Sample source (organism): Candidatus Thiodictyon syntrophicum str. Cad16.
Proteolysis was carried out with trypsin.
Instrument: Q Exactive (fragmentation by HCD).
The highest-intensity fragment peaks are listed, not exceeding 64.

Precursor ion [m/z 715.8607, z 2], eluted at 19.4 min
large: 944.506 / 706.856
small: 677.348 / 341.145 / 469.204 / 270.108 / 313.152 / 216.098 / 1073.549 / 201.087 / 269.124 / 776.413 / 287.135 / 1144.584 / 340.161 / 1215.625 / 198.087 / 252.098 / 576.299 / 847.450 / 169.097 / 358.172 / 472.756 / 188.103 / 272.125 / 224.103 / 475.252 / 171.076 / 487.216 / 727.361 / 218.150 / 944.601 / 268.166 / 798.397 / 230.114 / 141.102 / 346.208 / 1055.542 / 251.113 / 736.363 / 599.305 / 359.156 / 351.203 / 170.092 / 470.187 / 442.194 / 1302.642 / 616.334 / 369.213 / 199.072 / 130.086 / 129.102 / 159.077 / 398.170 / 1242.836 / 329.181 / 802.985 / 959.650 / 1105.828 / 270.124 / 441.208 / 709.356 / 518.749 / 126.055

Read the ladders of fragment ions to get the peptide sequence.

The precursor appears at m/z 715.8607 with charge 2+; its neutral mass is 1429.707 Da.

We read the y series from the C-terminus, starting from water plus a proton (19.018):
y2 218.150: +199.132 = tentatively A + K, order unknown
y3 346.208: +128.058 = Q
y4 475.252: +129.044 = E
y5 576.299: +101.047 = T
y6 677.348: +101.049 = T
y7 776.413: +99.065 = V
y8 847.450: +71.037 = A
y9 944.506: +97.056 = P
y10 1073.549: +129.043 = E
y11 1144.584: +71.035 = A
y12 1215.625: +71.041 = A
y13 1302.642: +87.017 = S
From the last y ion to the whole peptide (MH+): 128.07 = Q

Here is the b series, read from the N-terminus and starting from a proton (1.007):
b2 216.098: +215.091 = tentatively N + T, or Q + S, order unknown
b3 287.135: +71.037 = A
b4 358.172: +71.037 = A
b5 487.216: +129.044 = E

Partial sequence: QSAAEPAVTTEQ<gap 199.132>.

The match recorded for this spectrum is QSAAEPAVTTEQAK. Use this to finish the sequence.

The gap of 199.132 is AK, calculated 199.132.
The whole peptide comes to 1429.705 Da, against 1429.707 measured.

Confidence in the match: almost certain
Ions assigned: 218.150 [y2], 346.208 [y3], 475.252 [y4], 576.299 [y5], 677.348 [y6], 776.413 [y7], 847.450 [y8], 944.506 [y9], 472.756 [y9++], 1073.549 [y10], 1144.584 [y11], 1215.625 [y12], 1302.642 [y13], 216.098 [b2], 287.135 [b3], 358.172 [b4], 487.216 [b5], 129.102 [y1-H2O], 130.086 [y1-NH3], 329.181 [y3-NH3], 1055.542 [y10-H2O], 599.305 [y12-H2O++], 198.087 [b2-H2O], 199.072 [b2-NH3], 269.124 [b3-H2O], 270.108 [b3-NH3], 340.161 [b4-H2O], 341.145 [b4-NH3], 469.204 [b5-H2O], 470.187 [b5-NH3], 736.363 [b8-H2O], 188.103 [a2], 706.856 [precursor-H2O++], 141.102 [internal PA-CO], 159.077 [internal SA], 169.097 [internal PA], 201.087 [internal AE], 230.114 [internal SAA], 268.166 [internal PAV], 272.125 [internal AAE], 359.156 [internal TEQ], 369.213 [internal PAVT]